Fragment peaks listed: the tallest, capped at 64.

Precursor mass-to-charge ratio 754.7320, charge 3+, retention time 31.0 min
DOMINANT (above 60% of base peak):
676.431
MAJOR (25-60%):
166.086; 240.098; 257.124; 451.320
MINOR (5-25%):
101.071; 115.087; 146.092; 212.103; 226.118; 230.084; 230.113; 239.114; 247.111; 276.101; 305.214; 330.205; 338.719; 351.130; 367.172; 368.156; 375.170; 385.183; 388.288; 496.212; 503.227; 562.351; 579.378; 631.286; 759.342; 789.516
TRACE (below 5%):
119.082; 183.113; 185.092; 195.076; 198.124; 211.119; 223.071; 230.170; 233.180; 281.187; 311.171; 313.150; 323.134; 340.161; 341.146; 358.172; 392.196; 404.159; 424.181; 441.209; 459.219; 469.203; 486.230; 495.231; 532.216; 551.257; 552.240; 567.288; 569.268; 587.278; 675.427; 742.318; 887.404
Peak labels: 451.320: y1, 579.378: y2, 676.431: y3, 338.719: y3++, 789.516: y4, 247.111: b2, 375.170: b3, 503.227: b4, 631.286: b5, 759.342: b6, 887.404: b7, 562.351: y2-NH3, 330.205: y3-NH3++, 183.113: b2-CH4SO, 311.171: b3-CH4SO, 567.288: b5-CH4SO, 742.318: b6-NH3, 198.124: int PQ-CO, 212.103: int QT-H2O, 226.118: int PQ, 230.113: int QT, 257.124: int QQ, 276.101: int M[Oxidation]Q, 340.161: int QQT-H2O, 358.172: int QQT, 385.183: int QQQ, 404.159: int M[Oxidation]QQ, 459.219: int QQTT, 486.230: int QQQT, 532.216: int M[Oxidation]QQQ, 101.071: immonium Q, 305.214: tag ion
Putative peptide: VM[Oxidation]QQQQQTTQQQLPQK[TMTpro]
Estimated probability: 0.99
Modifications: oxidation on M2 and a TMTpro tag on K16
Molecular formula: C88[13C]7H161N27[15N]2O32S
Calculated monoisotopic mass: 2261.1759 Da
Intensity explained: 64%
Bonds covered: 10 of 15
Order not fixed by the main ion series: V1-M2, T8-Q12

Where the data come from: Sample source (organism): Homo sapiens. Conditions of this sample: strain: HEK293; material: cells; fraction: 2. Proteins were subjected to digestion with trypsin. Peptides were fragmented with HCD and the spectra were recorded on Q Exactive.